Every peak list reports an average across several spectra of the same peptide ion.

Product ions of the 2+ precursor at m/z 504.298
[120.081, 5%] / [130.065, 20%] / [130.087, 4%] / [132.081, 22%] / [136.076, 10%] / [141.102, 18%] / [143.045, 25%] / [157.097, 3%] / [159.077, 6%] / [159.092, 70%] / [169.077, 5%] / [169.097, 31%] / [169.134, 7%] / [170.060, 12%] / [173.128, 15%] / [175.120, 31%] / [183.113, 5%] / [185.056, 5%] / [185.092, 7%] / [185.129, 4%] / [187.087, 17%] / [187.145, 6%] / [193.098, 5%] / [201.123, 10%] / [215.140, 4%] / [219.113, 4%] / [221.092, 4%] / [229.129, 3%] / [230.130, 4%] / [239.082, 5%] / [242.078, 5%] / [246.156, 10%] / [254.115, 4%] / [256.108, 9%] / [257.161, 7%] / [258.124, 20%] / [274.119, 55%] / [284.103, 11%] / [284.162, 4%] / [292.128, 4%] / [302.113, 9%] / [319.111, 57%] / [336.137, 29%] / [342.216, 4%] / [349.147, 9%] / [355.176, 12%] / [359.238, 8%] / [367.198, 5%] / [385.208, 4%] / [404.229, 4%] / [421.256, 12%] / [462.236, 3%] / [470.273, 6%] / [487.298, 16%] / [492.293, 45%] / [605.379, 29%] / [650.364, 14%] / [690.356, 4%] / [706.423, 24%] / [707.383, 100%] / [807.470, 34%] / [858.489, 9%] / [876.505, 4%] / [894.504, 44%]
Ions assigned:
- 175.120: y1
- 421.256: y3
- 492.293: y4
- 605.379: y5
- 706.423: y6
- 807.470: y7
- 894.504: y8
- 201.123: b2
- 257.161: y2-NH3
- 183.113: b2-H2O
- 284.162: b3-H2O
- 385.208: b4-H2O
- 173.128: a2
- 120.081: F immonium
Leading candidate: ISTTIAFVR
Chance of being right: 0.99
Other possibilities: nothing close
PTMs: none
Formula: C46H78N12O13
Calculated mass: 1006.5811 Da
Share of listed intensity explained: 27%
Cleavages seen: 7 of 8
Species: Escherichia coli

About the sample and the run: The sample is from Escherichia coli. Ion dissociation was performed by HCD.